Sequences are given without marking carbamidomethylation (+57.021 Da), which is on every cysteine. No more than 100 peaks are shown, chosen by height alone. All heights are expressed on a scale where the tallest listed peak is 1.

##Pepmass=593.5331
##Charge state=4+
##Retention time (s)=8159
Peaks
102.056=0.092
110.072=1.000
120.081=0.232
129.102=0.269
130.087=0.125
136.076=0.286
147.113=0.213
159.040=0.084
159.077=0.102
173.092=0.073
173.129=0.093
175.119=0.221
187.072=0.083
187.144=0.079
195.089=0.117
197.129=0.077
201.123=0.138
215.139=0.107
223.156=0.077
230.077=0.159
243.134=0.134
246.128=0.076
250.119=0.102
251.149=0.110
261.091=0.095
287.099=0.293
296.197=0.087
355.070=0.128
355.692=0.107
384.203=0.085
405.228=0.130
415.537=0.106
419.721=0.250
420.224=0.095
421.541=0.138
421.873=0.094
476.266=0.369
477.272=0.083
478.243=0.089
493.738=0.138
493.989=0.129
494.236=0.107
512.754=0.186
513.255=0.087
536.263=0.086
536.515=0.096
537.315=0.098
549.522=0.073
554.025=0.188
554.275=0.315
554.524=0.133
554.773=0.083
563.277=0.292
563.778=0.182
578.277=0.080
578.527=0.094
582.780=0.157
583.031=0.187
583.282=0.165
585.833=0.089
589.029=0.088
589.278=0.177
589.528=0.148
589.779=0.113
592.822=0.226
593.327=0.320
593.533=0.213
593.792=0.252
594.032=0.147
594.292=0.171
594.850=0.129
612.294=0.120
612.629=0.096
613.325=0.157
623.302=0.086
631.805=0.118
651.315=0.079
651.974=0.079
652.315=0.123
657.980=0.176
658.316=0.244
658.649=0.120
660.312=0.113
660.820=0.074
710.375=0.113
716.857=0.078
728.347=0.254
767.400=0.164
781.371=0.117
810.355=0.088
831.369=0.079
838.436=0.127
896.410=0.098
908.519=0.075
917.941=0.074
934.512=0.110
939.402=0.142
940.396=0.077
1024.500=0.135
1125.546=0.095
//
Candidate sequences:
* [Carbamyl]-DAGLHCLELGHTGEAGPHAMVR (prob. 99%)
Mods: carbamylation on the N-terminus
Monoisotopic mass: 2370.0957 Da
Mass error: +3.2 ppm
Matched intensity: 60%
From protein: Phosphoribosylformylglycinamidine synthase (PFAS, O15067)
Taxon: Homo sapiens
Measured neutral mass: 2370.103 Da
Order not shown by the fragments: C6-L7, G13-E14, M20-V21
Interpreted peaks:
Imm-E	102.06
Imm-H	110.07
b1	159.04
internal-TG	159.08
y1	175.12
internal-GE	187.07
internal-GH	195.09
internal-LE-CO	215.14
internal-LH-CO	223.16
b2	230.08
internal-LE	243.13
internal-LH	251.15
b3	287.10
y6 2+	355.69
y7 2+	384.20
y3	405.23
y8 2+	419.72
y8 2+ 13C	420.22
y12 3+	421.54
y12 3+ 13C	421.87
y4	476.27
y4 13C	477.27
y14 3+	478.24
y10 2+	512.75
y10 2+ 13C	513.26
y20 4+	536.26
y20 4+ 13C	536.52
y21 4+	554.03
y11-H2O 2+	554.28
y11-H2O 2+ 13C	554.77
y11 2+	563.28
y11 2+ 13C	563.78
p-H2O 4+	589.03
p-NH3 4+	589.28
p-NH3 4+ 13C	589.53
p-NH3 4+ 13C2	589.78
p 4+	593.53
y17 3+	612.29
y17 3+ 13C	612.63
y5	613.33
y12 2+	631.81
y13-H2O 2+	651.32
y18 3+	657.98
y18 3+ 13C	658.32
y18 3+ 13C2	658.65
y13 2+	660.31
y13 2+ 13C	660.82
y6	710.38
y14 2+	716.86
y7	767.40
b7	810.36
b16 2+	831.37
y8	838.44
y17 2+	917.94
b8	939.40
y10	1024.50
y11	1125.55

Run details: The material is from Homo sapiens. The sample: material: cell line; strain: KURAMOCHI. Protease used: trypsin. Fragmented by HCD.